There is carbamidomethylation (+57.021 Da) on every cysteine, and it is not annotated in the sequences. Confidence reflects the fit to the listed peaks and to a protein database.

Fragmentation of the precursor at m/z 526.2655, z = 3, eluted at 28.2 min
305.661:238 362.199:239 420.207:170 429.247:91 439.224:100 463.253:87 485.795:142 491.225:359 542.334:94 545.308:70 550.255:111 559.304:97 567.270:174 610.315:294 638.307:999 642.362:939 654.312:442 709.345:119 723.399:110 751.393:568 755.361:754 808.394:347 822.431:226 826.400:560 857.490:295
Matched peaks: 439.224: y_3 +EYK, 654.312: y_5 +SQ, 755.361: y_6 +T, 826.400: y_7 +A, 420.207: b_5, 638.307: b_7 +AF, 751.393: b_8 +L, 822.431: b_9 +A, 550.255: y_4-NH3, 808.394: y_7-H2O, 610.315: a_7, 723.399: a_8
Sequences that fit:
1. GGPHAAFLATSQEYK	0.99
PTMs: none
Formula: C71H105N19O22
Theoretical neutral mass: 1575.7682 Da
Precursor error: +4.1 ppm
Cleavages seen: 6 of 14
Specificity: one end was not made by the enzyme

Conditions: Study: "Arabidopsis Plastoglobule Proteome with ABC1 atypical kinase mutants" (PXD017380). The biological material was derived from Arabidopsis thaliana. The sample: strain: Col-0; time: 2.5 weeks growth; medium: soil, 16 hour photoperiod. The protease here was trypsin. MS used: Q Exactive.